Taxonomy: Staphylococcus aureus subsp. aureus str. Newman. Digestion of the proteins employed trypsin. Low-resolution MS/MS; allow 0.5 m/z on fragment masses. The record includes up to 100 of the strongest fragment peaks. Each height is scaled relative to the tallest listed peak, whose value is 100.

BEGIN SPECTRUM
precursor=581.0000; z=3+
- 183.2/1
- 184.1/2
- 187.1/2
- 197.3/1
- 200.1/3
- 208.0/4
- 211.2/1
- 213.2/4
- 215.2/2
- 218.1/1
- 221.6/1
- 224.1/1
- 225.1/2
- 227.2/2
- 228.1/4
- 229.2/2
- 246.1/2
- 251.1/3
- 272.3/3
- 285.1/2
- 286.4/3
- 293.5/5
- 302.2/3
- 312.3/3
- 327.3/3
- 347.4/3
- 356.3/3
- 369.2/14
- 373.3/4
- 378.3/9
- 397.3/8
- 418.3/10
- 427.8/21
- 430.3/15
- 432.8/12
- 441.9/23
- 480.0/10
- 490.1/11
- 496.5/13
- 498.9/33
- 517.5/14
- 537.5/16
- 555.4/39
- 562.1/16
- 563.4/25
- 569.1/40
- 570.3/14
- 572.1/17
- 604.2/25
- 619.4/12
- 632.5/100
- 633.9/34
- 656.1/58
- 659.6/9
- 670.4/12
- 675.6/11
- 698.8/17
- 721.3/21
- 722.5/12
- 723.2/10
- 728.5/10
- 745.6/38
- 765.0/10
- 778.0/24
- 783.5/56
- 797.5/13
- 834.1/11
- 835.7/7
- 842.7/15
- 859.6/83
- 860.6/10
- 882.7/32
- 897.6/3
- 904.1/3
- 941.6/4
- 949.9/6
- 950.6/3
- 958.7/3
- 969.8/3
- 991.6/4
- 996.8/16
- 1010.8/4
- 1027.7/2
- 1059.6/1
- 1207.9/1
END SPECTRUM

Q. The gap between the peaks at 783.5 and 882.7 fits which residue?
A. The residue matching the gap of 99.2 is valine (V), residue mass 99.1.

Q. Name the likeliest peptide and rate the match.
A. {"VIREGDLVNIDVSALK": "99%"}

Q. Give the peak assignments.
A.
  632.5 y6+
  859.6 y8+
  783.5 b7+
  555.4 b5+ or b10++
  745.6 y7+
  498.9 b9++
  882.7 b8+
  604.2 b11-H2O++
  441.9 b8++
  996.8 b9+
  537.5 b5-H2O+
  430.3 y8++
  369.2 b3+
  517.5 y5+
  432.8 b8-H2O++
  670.4 b6+
  490.1 b9-H2O++
  765.0 y14++
  480.0 y9++
  728.5 y7-NH3+
  418.3 y4+
  860.6 y8+ isotope
  941.6 y9-NH3+
  373.3 y7++
  213.2 b2+
  958.7 y9+

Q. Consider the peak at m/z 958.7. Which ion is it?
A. m/z 958.7: y9+, the last 9 residues (VNIDVSALK), charge 1+.

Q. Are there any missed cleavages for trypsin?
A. 1 missed: after R3.

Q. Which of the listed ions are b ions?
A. b2, b3, b6, b7, b8 and b9.

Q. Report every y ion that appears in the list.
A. y4, y5, y6, y7, y8, y9 and y14.